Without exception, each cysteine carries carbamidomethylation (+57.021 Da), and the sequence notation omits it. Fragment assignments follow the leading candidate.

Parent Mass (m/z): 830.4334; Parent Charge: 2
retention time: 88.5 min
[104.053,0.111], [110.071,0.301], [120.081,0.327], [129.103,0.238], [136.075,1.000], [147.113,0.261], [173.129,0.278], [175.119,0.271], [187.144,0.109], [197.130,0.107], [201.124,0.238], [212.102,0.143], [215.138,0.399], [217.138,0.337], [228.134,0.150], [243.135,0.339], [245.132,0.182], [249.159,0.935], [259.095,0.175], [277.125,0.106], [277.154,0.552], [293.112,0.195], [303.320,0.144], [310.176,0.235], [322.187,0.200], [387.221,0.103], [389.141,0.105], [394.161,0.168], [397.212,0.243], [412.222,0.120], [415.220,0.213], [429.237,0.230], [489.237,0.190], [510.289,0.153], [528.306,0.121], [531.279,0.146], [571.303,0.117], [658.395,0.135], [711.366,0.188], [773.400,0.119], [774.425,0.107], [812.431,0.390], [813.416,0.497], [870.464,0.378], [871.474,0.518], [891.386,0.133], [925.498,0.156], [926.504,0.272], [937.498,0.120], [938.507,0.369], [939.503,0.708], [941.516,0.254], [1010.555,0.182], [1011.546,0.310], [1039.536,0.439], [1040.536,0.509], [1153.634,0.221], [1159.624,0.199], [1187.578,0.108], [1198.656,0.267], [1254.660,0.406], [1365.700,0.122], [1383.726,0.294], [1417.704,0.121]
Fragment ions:
- immonium Y, 136.08
- a2, 249.16
- b2, 277.15
- y9, 1040.54
- y11, 1254.66
- y1, 147.11
- y1-18, 129.10
- y2, 310.18
- b4-18, 489.24
- y6, 711.37
- int. YET, 394.16
- y8, 925.50
- y4, 510.29
- y12-18, 1365.70
Interpretation: IYETLN(deam)LTNSTVYK
Assignment confidence: fairly confident
Also possible: IYETLNLTNSTVYK selected as M+1 (doubtful)
Either deamidation, or the instrument picked a heavier isotope.
Mass error: +7.2 ppm
Backbone bonds with an ion: 8 of 13
Stretches of unproven order: I1-Y2, T4-L5, L7-T8, N9-S10, T11-V12

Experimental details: Digest: trypsin. Fragmented using HCD.